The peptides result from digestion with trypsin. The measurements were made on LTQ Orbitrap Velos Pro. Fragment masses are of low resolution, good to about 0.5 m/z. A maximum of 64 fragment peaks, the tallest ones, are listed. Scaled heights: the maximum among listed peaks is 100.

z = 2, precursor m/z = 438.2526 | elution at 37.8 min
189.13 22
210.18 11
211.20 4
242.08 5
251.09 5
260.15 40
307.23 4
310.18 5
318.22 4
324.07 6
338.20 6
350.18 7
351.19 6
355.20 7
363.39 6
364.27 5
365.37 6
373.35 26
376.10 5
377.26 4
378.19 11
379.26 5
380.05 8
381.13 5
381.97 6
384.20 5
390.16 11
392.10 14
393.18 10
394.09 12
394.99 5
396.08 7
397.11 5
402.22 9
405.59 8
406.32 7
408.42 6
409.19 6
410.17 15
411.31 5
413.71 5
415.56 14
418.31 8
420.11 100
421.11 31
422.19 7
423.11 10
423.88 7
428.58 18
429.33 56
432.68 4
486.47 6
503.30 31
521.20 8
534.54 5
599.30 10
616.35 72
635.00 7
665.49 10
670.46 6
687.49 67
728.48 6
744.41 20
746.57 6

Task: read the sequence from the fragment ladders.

The precursor, m/z 438.2526 with charge state 2+, has neutral mass 874.491 Da.

From the C-terminus, the y series, with water plus one proton (19.018) as its origin:
y2 189.13: +170.11 = a gap consistent with A + V, or G + L/I
y3 260.15: +71.02 = A
y4 373.35: +113.20 = L/I
y ion 728.48: +355.13 = an unread stretch
The gap from the last y ion to the whole peptide (MH+) is 147.02, which corresponds to F

b ions in order from the N-terminus, measured from a proton (1.007):
b ion 390.16: +389.15 = an unread stretch
b ion 503.30: +113.14 = L/I
b ion 616.35: +113.05 = L/I
b ion 687.49: +71.14 = A
b ion 744.41: +56.92 = G
Gap between the last b ion and the whole peptide (MH+, less water): 113.08 = L/I

b 390.16 plus y 728.48 differs from the neutral mass plus two protons by 242.13 = a gap consistent with E + L/I, or K/Q + N

The steps fix F{242.13}LLAGL, where a mass stands for residues that they leave open. L stands for leucine or isoleucine, which have the same mass.

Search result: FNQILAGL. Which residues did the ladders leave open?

242.13 = NQ (calculated 242.102)
Whole peptide: calculated 874.491 Da, measured 874.491.

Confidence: confident, 99%
Annotated peaks:
189.13,y2
260.15,y3
373.35,y4
390.16,b3
429.33,prec-18^2+
503.30,b4
599.30,b5-17
616.35,b5
670.46,b6-17
687.49,b6
728.48,y7
744.41,b7